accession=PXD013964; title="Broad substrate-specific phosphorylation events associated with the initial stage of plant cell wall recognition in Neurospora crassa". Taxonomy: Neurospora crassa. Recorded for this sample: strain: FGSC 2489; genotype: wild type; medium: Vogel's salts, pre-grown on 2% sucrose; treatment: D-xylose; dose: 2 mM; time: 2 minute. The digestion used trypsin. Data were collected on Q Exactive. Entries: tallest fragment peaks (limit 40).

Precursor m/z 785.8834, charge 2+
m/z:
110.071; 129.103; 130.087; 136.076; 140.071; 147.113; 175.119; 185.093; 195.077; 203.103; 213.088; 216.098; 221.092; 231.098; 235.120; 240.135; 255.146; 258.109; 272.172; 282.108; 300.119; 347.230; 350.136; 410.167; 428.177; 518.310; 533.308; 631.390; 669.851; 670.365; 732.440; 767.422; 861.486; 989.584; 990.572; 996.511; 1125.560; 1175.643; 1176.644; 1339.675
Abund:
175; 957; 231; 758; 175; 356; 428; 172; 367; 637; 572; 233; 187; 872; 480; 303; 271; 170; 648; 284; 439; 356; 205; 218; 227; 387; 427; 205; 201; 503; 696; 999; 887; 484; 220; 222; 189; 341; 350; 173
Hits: {"(ac)-STSQETQPHWSLK": "90%"}
Modified residues: acetylation on the N-terminus
Molecular formula: C68H103N19O24
Calculated mass: 1569.7423 Da
Precursor error: +6.3 ppm
Bonds covered: 8 of 12
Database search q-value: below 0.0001
Protein match: Orotidine 5'-phosphate decarboxylase (pyr-4, P05035)
Location: 2-14
Observed mass: 1569.752 Da
Order taken from the database: S1-T2, S3-Q4, T6-Q7, S11-L12
Annotated peaks: 110.071 Imm-H, 129.103 y1-H2O, 130.087 y1-NH3, 147.113 y1, 203.103 a2, 213.088 b2-H2O, 231.098 b2, 300.119 b3-H2O, 347.230 y3, 428.177 b4-H2O, 533.308 y4, 670.365 y5, 767.422 y6, 996.511 y8, 1125.560 y9